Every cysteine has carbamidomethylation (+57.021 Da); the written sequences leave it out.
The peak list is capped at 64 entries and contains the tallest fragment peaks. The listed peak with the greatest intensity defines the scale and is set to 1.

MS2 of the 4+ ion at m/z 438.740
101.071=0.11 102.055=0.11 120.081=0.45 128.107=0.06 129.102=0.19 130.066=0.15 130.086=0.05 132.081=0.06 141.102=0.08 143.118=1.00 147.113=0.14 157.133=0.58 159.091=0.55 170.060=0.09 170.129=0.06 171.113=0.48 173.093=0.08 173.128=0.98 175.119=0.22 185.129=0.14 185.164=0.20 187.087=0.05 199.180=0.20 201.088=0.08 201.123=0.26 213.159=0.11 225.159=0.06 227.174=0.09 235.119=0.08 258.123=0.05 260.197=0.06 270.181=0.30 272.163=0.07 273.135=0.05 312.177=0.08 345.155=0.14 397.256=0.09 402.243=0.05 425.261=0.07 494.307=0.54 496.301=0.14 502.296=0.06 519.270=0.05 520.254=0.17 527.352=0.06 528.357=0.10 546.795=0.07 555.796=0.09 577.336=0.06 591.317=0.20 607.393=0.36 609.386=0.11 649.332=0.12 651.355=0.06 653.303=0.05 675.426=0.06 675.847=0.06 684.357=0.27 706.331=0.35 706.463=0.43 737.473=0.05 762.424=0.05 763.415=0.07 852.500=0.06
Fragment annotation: 175.119 y1 +R; 312.177 y2 +H; 425.261 y3 +L; 496.301 y4 +A; 609.386 y5 +L; 737.473 y6 +K; 852.500 y7 +D; 555.796 y9++ +EE; 591.317 y10++ +A; 684.357 y11++ +W; 201.123 b2 +TV; 272.163 b3 +A; 546.795 y9-H2O++; 675.847 y11-NH3++; 173.128 a2; 102.055 immonium E; 159.091 immonium W
Interpretation: TVAIWAEEDKLALHR
Certainty: high
Could also be: none close
Modified residues: none; Molecular formula: C79H126N22O23; Explained intensity: 30%; Backbone bonds with an ion: 12 of 14; Order not shown by the fragments: T1-V2

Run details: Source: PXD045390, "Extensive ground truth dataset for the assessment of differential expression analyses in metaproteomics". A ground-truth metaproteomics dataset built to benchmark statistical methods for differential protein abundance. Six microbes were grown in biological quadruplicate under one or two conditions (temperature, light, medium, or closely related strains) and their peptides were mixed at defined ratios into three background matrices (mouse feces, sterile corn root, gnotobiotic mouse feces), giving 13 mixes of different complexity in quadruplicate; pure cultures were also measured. The peptides result from digestion with trypsin. Setup: Orbitrap Exploris 480, HCD.